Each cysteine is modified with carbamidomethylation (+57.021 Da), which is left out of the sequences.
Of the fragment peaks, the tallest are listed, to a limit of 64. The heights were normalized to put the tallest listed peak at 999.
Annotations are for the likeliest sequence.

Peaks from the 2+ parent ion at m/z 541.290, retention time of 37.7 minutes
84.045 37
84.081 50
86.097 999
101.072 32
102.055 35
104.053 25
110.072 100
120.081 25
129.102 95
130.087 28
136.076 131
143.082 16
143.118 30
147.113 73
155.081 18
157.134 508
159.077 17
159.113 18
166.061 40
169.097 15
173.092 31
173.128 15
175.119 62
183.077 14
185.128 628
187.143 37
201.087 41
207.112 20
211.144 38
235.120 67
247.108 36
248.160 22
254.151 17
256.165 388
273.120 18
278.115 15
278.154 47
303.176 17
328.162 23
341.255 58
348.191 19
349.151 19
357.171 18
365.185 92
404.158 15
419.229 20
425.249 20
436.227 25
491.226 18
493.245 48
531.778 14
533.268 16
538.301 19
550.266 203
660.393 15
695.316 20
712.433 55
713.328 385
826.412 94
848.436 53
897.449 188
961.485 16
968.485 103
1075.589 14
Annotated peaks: y1 at 147.11, y2 at 278.15, y3 at 365.19, y4 at 436.23, y5 at 493.25, y6 at 550.27, y7 at 713.33, y7++ at 357.17, y8 at 826.41, y9 at 897.45, y10 at 968.49, b2 at 185.13, b3 at 256.17, y1-H2O at 129.10, y1-NH3 at 130.09, y7-H2O at 695.32, a2 at 157.13, int AA at 143.08, int AS at 159.08, int GGAS at 273.12, int YGG at 278.12, int AIY at 348.19, int YGGA at 349.15, int AAIY at 419.23, imm. K-NH3 at 84.08, imm. L/I at 86.10, imm. M at 104.05, imm. Y at 136.08
Best candidate: IAAIYGGASMK (0.99)
Chemical formula: C48H80N12O14S
Calculated mass: 1080.5638 Da
Intensity explained: 80%
Cleavages seen: 10 of 10
Organism: Myxococcus xanthus
Order taken from the database: none

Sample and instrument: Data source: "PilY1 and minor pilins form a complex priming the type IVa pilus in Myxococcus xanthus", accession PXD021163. Organism(s): Myxococcus xanthus DK 1622. Experimental condition: strain: DK1622 derivative. enzyme=trypsin. Run on Q Exactive.